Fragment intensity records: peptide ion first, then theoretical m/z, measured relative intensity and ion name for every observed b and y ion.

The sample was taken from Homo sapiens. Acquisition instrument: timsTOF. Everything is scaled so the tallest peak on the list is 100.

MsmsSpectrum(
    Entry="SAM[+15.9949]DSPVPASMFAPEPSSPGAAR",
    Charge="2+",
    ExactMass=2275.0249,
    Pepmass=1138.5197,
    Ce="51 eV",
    ms2=[
    (421.1388,67,"b4"),
    (471.2674,98,"y5"),
    (508.1708,73,"b5"),
    (605.2236,53,"b6"),
    (645.3315,79,"y7"),
    (704.2920,78,"b7"),
    (968.4796,73,"y10"),
    (1090.4543,68,"b11"),
    (1186.5851,100,"y12"),
    (1308.5599,73,"b13"),
    (1404.6576,27,"y14")
]
)

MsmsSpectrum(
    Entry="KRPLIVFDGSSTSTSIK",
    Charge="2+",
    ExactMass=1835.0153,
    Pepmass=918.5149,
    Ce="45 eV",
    ms2=[
    (448.2766,82,"y4"),
    (608.4243,65,"b5"),
    (636.3563,100,"y6"),
    (707.4927,41,"b6"),
    (854.5611,40,"b7"),
    (867.4418,47,"y9"),
    (969.5880,42,"b8"),
    (982.4688,50,"y10"),
    (1301.7212,35,"b12"),
    (1576.8330,26,"b15")
]
)

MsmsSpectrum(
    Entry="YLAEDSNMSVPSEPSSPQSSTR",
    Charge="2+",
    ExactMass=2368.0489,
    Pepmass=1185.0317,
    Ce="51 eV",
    ms2=[
    (450.2307,77,"y4"),
    (477.2344,77,"b4"),
    (592.2613,99,"b5"),
    (675.3420,96,"y6"),
    (679.2933,79,"b6"),
    (762.3741,75,"y7"),
    (793.3363,90,"b7"),
    (924.3768,34,"b8"),
    (946.4589,35,"y9"),
    (1011.4088,100,"b9"),
    (1075.5015,31,"y10"),
    (1110.4772,61,"b10"),
    (1162.5334,45,"y11"),
    (1259.5862,31,"y12"),
    (1423.6046,30,"b13"),
    (1607.6893,25,"b15")
]
)

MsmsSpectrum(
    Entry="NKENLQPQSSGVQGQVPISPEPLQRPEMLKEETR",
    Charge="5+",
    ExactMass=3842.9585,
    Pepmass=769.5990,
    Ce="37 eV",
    ms2=[
    (243.1452,65,"b2"),
    (405.2092,79,"y3"),
    (453.7393,79,"y7++"),
    (486.2307,39,"b4"),
    (599.3148,39,"b5"),
    (727.3734,100,"b6"),
    (734.3630,68,"b14++"),
    (775.4308,59,"y6"),
    (798.3923,60,"b15++"),
    (813.9352,86,"y13++"),
    (824.4261,58,"b7"),
    (847.9265,40,"b16++"),
    (878.4565,31,"y14++"),
    (926.9829,39,"y15++"),
    (952.4847,67,"b8"),
    (970.4990,94,"y16++"),
    (996.5109,38,"b19++"),
    (1027.0410,60,"y17++"),
    (1035.5139,30,"y8"),
    (1039.5167,41,"b9"),
    (1075.5674,85,"y18++"),
    (1109.5586,33,"b21++"),
    (1278.6562,20,"b24++")
]
)

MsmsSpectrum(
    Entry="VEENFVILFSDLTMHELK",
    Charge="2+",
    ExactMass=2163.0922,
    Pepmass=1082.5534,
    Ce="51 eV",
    ms2=[
    (472.2038,26,"b4"),
    (619.2722,100,"b5"),
    (657.3389,32,"y5"),
    (718.3406,8,"b6"),
    (758.3865,32,"y6"),
    (831.4247,38,"b7"),
    (944.5088,59,"b8"),
    (986.4976,16,"y8"),
    (1073.5295,22,"y9"),
    (1091.5771,50,"b9"),
    (1220.5980,52,"y10"),
    (1333.6820,28,"y11"),
    (1446.7661,18,"y12"),
    (1545.8345,58,"y13")
]
)